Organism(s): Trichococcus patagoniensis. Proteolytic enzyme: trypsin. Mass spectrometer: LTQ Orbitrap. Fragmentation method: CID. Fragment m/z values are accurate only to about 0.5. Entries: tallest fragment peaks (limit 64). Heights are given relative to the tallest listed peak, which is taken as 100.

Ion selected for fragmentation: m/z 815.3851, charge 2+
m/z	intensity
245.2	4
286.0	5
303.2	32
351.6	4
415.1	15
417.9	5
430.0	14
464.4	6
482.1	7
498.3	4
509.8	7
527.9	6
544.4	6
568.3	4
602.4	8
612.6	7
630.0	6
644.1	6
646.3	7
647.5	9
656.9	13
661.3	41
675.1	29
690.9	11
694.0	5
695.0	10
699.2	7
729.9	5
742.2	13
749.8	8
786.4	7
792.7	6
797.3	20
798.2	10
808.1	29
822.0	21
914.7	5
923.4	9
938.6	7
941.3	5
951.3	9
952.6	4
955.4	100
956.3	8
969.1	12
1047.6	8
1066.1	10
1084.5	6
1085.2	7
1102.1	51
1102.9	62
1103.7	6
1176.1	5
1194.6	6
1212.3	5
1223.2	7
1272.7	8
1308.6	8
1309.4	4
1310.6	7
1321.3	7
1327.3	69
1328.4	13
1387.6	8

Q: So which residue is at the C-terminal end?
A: Residue: arginine (R).

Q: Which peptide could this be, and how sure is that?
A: LEDGLFFFNEDQR (confident)

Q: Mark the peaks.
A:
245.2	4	unassigned
286.0	5	y(2)-NH3
303.2	32	y(2)
351.6	4	unassigned
415.1	15	b(4)
417.9	5	y(3)
430.0	14	unassigned
464.4	6	unassigned
482.1	7	unassigned
498.3	4	unassigned
509.8	7	unassigned
527.9	6	unassigned
544.4	6	unassigned
568.3	4	unassigned
602.4	8	unassigned
612.6	7	unassigned
630.0	6	unassigned
644.1	6	y(5)-NH3
646.3	7	unassigned
647.5	9	unassigned
656.9	13	unassigned
661.3	41	y(5)
675.1	29	b(6)
690.9	11	unassigned
694.0	5	unassigned
695.0	10	unassigned
699.2	7	unassigned
729.9	5	unassigned
742.2	13	unassigned
749.8	8	unassigned
786.4	7	unassigned
792.7	6	unassigned
797.3	20	unassigned
798.2	10	unassigned
808.1	29	y(6)
822.0	21	unassigned
914.7	5	unassigned
923.4	9	unassigned
938.6	7	unassigned
941.3	5	a(8)
951.3	9	b(8)-H2O
952.6	4	unassigned
955.4	100	y(7)
956.3	8	y(7) 13C
969.1	12	b(8)
1047.6	8	unassigned
1066.1	10	unassigned
1084.5	6	unassigned
1085.2	7	unassigned
1102.1	51	y(8)
1102.9	62	unassigned
1103.7	6	unassigned
1176.1	5	unassigned
1194.6	6	b(10)-H2O
1212.3	5	b(10)
1223.2	7	unassigned
1272.7	8	y(10)
1308.6	8	unassigned
1309.4	4	unassigned
1310.6	7	b(11)-NH3
1321.3	7	unassigned
1327.3	69	b(11)
1328.4	13	b(11) 13C
1387.6	8	y(11)

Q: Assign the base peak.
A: The peak at m/z 955.4 belongs to y(7), i.e. the last 7 residues (FFNEDQR), charge 1+.